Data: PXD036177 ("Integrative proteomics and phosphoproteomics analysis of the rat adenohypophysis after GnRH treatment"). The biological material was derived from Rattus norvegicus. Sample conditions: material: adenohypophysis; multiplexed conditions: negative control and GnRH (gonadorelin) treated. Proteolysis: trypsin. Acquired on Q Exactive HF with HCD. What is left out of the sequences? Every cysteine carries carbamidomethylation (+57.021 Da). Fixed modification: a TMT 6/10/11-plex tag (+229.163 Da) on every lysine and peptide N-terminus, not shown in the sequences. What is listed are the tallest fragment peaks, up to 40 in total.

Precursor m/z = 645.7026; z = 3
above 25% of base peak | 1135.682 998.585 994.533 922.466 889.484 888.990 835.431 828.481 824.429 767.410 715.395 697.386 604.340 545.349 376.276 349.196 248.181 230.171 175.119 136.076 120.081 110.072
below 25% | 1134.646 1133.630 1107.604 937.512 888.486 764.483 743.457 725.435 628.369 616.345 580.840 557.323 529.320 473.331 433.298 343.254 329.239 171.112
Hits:
  VNNASLIGLGYTQSLR: near certain
Modifications: only the fixed ones
Elemental formula: C82[13C]4H144N23[15N]O26
Theoretical neutral mass: 1934.0788 Da
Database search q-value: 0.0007
Protein: Non-selective voltage-gated ion channel VDAC3 (Vdac3, Q9R1Z0)
Location: 237-252
Organism: Rattus norvegicus
Observed mass: 1934.086 Da
Peak labels: y1 (175.12), y5 (604.34), y6 (767.41), y7 (824.43), y8 (937.51), y9 (994.53), b1 (329.24), b3 (557.32), b4 (628.37), b5 (715.40), b6 (828.48), b8 (998.59), b5-H2O (697.39), internal-IG (171.11), immonium Y (136.08), tag ion (230.17)